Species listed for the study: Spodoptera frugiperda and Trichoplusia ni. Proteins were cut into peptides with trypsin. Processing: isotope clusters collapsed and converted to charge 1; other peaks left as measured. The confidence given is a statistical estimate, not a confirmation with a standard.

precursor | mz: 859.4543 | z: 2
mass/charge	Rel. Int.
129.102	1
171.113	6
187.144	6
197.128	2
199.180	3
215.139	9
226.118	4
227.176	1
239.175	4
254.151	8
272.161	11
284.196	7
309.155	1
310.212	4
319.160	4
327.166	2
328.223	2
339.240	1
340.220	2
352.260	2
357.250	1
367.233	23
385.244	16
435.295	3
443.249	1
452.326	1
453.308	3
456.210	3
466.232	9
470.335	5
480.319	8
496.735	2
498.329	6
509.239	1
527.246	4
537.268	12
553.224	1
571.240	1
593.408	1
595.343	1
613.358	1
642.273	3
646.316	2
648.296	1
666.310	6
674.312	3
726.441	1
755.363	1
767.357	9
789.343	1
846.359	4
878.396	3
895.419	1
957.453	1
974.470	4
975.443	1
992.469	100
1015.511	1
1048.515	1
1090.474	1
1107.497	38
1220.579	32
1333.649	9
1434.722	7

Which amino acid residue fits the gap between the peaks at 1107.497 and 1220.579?
The gap comes to 113.082. The residue that fits is leucine or isoleucine (L/I), residue mass 113.084.

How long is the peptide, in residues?
The peptide has 16 residues.

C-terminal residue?
Lysine (K)

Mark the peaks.
319.160 (y3); 466.232 (y4); 537.268 (y5); 666.310 (y6); 767.357 (y7); 895.419 (y8); 992.469 (y9); 496.735 (y9^2); 1107.497 (y10); 1220.579 (y11); 1434.722 (y13); 171.113 (b2); 284.196 (b3); 385.244 (b4); 498.329 (b5); 726.441 (b7); 129.102 (y1-H2O); 648.296 (y6-H2O); 878.396 (y8-NH3); 975.443 (y9-NH3); 1090.474 (y10-NH3); 367.233 (b4-H2O); 480.319 (b5-H2O); 593.408 (b6-H2O); 357.250 (a4); 470.335 (a5); 187.144 (internal LT-CO); 197.128 (internal LT-H2O); 199.180 (internal LL-CO); 215.139 (internal LT); 226.118 (internal PQ); 227.176 (internal LL); 254.151 (internal GLT-H2O); 272.161 (internal GLT); 309.155 (internal PQT-H2O); 310.212 (internal LTL-H2O); 327.166 (internal PQT); 328.223 (internal LTL); 443.249 (internal TLLD); 456.210 (internal PQTE); 527.246 (internal PQTEA); 674.312 (internal PQTEAF)

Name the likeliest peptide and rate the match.
IGLTLLDPQTEAFGDK
Confidence: very high, 99%

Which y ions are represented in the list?
y3, y4, y5, y6, y7, y8, y9, y10, y11 and y13.

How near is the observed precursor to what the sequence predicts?
The expected m/z is 859.4540, making the error +0.4 ppm.

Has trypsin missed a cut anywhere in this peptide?
No missed cleavages.